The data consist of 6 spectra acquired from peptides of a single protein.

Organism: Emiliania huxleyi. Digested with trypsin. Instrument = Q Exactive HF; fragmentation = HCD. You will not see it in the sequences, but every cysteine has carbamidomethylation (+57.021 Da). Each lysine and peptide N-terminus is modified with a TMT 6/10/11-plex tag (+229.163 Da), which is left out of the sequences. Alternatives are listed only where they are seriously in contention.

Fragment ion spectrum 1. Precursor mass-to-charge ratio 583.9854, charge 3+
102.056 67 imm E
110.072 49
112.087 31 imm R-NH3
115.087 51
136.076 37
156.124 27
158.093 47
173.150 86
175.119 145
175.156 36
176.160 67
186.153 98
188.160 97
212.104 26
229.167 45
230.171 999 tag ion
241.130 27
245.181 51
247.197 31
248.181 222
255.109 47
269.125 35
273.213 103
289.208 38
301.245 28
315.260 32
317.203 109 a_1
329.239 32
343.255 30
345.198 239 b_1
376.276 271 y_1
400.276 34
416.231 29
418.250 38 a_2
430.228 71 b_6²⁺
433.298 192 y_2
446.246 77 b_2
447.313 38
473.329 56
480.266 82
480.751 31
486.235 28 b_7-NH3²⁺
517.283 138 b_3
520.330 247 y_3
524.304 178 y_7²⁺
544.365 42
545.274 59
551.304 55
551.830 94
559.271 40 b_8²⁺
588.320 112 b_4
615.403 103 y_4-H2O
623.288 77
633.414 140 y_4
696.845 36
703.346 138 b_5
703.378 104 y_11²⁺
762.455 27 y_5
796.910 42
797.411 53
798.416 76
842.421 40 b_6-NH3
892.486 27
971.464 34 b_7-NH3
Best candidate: DTAADREELSGK (0.99)

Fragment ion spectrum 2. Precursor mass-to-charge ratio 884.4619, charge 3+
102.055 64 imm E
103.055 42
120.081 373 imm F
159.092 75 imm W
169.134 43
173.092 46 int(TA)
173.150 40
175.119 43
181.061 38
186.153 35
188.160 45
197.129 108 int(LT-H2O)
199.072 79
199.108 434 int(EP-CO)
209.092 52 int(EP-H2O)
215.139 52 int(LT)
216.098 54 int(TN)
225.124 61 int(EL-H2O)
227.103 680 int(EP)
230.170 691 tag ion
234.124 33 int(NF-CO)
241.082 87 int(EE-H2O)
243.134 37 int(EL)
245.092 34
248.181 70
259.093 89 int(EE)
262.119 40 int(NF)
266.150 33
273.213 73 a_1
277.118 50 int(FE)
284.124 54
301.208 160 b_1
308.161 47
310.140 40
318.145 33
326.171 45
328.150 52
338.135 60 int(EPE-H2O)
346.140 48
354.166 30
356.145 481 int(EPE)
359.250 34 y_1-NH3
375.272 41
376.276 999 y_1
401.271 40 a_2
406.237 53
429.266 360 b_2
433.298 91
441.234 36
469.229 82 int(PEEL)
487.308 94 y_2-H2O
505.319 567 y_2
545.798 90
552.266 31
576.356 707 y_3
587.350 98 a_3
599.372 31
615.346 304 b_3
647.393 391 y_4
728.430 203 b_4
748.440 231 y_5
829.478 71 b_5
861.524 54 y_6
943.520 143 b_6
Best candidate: AQWLTNFESEPEELTAAEK (0.99)

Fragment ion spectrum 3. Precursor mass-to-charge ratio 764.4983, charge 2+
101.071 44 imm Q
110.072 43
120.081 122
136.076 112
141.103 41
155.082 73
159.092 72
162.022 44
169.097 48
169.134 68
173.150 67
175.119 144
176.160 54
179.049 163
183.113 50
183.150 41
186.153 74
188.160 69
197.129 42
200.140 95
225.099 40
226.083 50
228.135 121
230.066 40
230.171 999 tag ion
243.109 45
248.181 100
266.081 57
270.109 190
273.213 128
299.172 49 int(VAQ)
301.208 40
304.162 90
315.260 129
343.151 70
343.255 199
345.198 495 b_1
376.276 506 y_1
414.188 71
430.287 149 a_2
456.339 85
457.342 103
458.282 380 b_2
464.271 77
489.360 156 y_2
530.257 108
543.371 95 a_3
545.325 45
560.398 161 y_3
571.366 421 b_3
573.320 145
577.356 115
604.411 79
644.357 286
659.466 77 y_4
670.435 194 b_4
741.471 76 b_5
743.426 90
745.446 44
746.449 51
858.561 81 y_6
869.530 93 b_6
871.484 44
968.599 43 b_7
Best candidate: DLLVAQVAIK (0.99)

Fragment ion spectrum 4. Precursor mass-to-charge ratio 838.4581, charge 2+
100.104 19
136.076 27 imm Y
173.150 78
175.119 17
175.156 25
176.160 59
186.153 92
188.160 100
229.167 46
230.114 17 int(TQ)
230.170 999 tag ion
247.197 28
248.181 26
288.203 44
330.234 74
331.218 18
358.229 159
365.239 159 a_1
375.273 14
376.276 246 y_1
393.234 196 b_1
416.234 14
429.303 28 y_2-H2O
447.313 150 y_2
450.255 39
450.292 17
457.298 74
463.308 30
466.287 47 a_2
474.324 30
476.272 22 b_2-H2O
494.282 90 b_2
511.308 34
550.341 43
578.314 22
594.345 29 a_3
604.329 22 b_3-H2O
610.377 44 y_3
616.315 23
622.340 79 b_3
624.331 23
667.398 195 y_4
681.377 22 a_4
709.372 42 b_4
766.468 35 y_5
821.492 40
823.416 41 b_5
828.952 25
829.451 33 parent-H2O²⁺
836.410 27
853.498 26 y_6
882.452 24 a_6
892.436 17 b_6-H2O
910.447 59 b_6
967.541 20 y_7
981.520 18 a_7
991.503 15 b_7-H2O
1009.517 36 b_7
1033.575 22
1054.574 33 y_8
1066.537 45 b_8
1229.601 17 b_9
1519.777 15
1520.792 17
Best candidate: YTQSNSVGYAK (0.99)

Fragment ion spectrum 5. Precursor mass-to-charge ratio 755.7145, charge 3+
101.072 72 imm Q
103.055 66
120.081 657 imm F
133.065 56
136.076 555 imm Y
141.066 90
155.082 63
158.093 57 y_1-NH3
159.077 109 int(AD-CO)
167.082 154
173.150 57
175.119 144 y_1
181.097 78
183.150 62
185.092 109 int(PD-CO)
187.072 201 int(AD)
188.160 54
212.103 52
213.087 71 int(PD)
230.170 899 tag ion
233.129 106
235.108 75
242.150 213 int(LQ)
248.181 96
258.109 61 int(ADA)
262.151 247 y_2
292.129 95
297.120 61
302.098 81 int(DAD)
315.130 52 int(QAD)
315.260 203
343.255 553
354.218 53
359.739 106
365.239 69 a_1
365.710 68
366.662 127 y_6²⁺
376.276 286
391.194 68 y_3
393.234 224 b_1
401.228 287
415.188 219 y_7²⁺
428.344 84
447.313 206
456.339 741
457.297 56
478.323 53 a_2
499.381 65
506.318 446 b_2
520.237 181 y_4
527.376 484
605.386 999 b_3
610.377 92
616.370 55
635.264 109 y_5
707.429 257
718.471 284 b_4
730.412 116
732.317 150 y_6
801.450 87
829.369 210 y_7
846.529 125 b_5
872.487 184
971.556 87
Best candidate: YIVLQADADFAPPDEESR (0.99)
Probably co-isolated: LICNAAVYQPSLPYAK, 3+, precursor 756.10. Ions: y_1 376.28, y_2 447.31, b_2 456.34, y_3 610.38, b_3 616.37, y_4 707.43, b_4 730.41, b_5 801.45, b_6 872.49, b_7 971.56

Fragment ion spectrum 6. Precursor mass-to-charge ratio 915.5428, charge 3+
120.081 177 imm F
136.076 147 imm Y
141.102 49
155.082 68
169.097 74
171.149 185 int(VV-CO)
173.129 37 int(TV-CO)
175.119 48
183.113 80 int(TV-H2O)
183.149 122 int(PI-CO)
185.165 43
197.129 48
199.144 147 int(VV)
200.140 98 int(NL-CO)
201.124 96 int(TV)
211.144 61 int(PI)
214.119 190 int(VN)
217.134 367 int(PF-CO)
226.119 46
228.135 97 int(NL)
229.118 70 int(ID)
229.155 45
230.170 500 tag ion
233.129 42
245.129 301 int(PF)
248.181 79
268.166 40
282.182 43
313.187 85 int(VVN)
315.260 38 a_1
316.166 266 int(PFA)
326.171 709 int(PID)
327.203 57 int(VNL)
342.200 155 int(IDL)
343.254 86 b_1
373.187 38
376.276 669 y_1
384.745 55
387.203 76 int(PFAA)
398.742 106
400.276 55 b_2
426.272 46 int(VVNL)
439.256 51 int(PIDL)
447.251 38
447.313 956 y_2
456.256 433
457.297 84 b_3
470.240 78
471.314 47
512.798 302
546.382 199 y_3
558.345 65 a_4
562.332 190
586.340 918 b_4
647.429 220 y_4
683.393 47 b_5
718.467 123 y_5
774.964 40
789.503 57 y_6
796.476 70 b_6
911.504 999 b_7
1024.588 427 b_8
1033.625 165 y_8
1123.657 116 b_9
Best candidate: LGGEPIDLVVVNLYPFAATVAK (0.99)

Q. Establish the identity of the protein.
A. Bifunctional phosphoribosylaminoimidazolecarboxamide formyltransferase (EMIHUDRAFT_424199, R1ELN4).

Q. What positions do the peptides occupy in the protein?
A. DTAADREELSGK (78-89), LGGEPIDLVVVNLYPFAATVAK (90-111), YIVLQADADFAPPDEESR (352-369), DLLVAQVAIK (407-416), YTQSNSVGYAK (417-427), AQWLTNFESEPEELTAAEK (495-513).

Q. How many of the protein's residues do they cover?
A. 92 of 581 amino acid residues (16%).